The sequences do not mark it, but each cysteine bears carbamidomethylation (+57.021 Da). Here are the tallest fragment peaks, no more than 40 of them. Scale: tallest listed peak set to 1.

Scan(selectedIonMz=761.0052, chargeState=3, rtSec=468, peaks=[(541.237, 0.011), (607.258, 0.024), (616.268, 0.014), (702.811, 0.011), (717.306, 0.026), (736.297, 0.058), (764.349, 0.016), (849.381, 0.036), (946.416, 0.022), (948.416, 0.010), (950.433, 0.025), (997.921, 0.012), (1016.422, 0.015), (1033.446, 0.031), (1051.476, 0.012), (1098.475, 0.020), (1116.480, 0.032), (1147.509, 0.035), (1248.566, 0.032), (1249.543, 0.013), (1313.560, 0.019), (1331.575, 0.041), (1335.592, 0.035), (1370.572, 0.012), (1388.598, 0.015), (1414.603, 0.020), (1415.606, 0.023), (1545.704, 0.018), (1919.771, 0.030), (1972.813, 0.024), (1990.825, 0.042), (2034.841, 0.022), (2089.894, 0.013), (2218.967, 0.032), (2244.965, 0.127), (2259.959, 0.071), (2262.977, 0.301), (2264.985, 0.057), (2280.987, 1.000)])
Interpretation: NDGVKESSEST[Dehydrated]NTTIEDEDTK [0.35]
Interpreted peaks: y5 607.258, y11-NH3(2+) 616.268, y6 736.297, b15-H2O(2+) 764.349, y7 849.381, b9 946.416, y17(2+) 948.416, y8 950.433, b10-NH3 1016.422, b10 1033.446, y9 1051.476, b11-H2O 1098.475, b11 1116.480, y10-H2O 1147.509, y11 1248.566, b13-H2O 1313.560, b13 1331.575, y12 1335.592, b14-H2O 1414.603, b14-NH3 1415.606, b15 1545.704, precursor 2280.987

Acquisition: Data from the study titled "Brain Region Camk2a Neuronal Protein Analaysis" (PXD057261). The sample comes from Mus musculus. Brain tissue sonicated in urea/SDS lysis buffer, lipid and nucleic acid removal, pre-clearing, enrichment of azide-labelled proteins on DBCO agarose beads, digestion, desalting; nanoElute C18 25 cm, 32 min gradient, timsTOF Pro DDA-PASEF. Conditions of this sample: extract: BONCAT-labelled protein enrichment (DBCO beads). The digestion used trypsin. Spectrometer: timsTOF Pro.